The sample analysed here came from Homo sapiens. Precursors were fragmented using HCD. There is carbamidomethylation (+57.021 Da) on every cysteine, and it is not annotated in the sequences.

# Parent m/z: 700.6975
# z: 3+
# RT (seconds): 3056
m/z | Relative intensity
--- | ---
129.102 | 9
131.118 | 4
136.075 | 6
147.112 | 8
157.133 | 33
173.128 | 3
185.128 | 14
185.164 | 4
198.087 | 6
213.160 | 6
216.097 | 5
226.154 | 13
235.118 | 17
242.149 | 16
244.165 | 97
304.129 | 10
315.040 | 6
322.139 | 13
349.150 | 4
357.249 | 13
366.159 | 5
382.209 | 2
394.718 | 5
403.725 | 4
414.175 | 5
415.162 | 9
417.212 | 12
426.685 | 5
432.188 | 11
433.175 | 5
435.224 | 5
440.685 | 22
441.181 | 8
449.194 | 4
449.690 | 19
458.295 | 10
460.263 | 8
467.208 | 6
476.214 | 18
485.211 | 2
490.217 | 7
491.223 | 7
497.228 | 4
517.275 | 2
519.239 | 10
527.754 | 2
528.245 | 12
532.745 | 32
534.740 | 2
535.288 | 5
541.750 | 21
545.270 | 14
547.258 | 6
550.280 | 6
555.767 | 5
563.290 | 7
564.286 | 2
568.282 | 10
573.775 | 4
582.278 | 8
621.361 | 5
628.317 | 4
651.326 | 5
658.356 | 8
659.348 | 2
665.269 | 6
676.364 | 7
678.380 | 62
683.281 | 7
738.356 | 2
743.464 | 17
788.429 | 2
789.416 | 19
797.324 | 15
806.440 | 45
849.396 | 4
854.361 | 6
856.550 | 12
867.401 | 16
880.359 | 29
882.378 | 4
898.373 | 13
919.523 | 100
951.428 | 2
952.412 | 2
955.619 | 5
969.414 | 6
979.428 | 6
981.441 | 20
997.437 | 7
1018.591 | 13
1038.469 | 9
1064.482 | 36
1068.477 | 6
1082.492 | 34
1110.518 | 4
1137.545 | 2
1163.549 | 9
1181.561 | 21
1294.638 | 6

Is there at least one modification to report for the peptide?
Nope.

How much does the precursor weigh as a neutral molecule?
Taking the proton mass 1.00728 off the m/z and then multiplying by 3 gives 2099.071 Da.

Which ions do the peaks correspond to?
147.11: y1 +K, 244.17: y2 +P, 357.25: y3 +I, 458.30: y4 +T, 621.36: y5 +Y, 678.38: y6 +G, 806.44: y7 +Q, 403.73: y7++, 919.52: y8 +L, 460.26: y8++, 1018.59: y9 +V, 185.13: b2 +AI, 550.28: b5 +PHM, 651.33: b6 +T, 738.36: b7 +S, 867.40: b8 +E, 981.44: b9 +N, 491.22: b9++, 1082.49: b10 +T, 541.75: b10++, 1181.56: b11 +V, 1294.64: b12 +L, 129.10: y1-H2O, 226.15: y2-H2O, 788.43: y7-H2O, 789.42: y7-NH3, 394.72: y7-H2O++, 849.40: b8-H2O, 1064.48: b10-H2O, 532.75: b10-H2O++, 1163.55: b11-H2O, 582.28: b11-H2O++, 157.13: a2, 185.16: int VL-CO, 198.09: int NT-H2O, 213.16: int VL, 216.10: int NT, 235.12: int PH, 242.15: int LQ, 304.13: int GYT-H2O, 322.14: int GYT, 349.15: int QGY, 366.16: int PHM, 435.22: int GYTI, 467.21: int PHMT, 683.28: int PHMTSE, 136.08: imm(Y)

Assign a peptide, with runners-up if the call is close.
AIPHMTSENTVLQGYTIPK - 99%

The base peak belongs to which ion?
The ion at m/z 919.523 is y8, corresponding to the last 8 residues (LQGYTIPK), charge 1+.

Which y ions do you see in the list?
y1, y2, y3, y4, y5, y6, y7, y8 and y9.

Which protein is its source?
Cytochrome P450 2U1 (CYP2U1, Q7Z449), residues 420 to 438.